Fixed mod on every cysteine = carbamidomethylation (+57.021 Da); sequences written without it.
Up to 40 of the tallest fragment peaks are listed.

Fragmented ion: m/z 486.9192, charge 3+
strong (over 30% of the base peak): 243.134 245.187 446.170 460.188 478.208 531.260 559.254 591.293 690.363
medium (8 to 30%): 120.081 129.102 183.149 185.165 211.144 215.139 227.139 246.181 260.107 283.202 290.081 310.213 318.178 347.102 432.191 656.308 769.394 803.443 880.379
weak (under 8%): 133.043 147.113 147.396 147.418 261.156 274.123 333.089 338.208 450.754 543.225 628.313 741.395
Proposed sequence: VCEGIPIVLCGNK
Conf.: 99%
Modified residues: only the fixed ones
Chemical formula: C62H107N17O19S2
Error: -0.9 ppm
Share of listed intensity explained: 74%
Bond coverage: 10 of 12
Protein: GTP-binding nuclear protein (RAN, A0A0S2MU10)
Species: Spodoptera frugiperda
Order not shown by the fragments: V1-C2, E3-G4
Peak identities:
y1-H2O 129.102
immonium C(cam) 133.043
y1 147.113
internal IP-CO 183.149
internal IP 211.144
b2 260.107
y2 261.156
internal LC 274.123
internal CE 290.081
internal PIV 310.213
y3 318.178
internal CEG 347.102
b4 446.170
y8^2 450.754
internal CEGI 460.188
y4 478.208
a5 531.260
b5 559.254
y5 591.293
a6 628.313
b6 656.308
y6 690.363
a7 741.395
b7 769.394
y7 803.443

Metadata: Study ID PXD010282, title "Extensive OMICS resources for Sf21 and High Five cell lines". The study's record names Spodoptera frugiperda and Trichoplusia ni. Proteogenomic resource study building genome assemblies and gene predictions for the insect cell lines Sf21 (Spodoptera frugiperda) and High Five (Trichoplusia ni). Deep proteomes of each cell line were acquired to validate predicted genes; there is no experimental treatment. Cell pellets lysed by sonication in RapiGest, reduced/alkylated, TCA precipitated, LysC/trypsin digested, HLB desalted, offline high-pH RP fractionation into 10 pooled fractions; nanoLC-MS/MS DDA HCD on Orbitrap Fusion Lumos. Sample conditions: strain: High Five; material: cells; extract: tryptic peptides, high pH reversed-phase prefractionated; method: MaxQuant Andromeda peak list, HCD FTMS. The proteins underwent trypsin digestion. These are deconvoluted peaks, so an ion of higher charge, the precursor included, can appear at its 1+ m/z.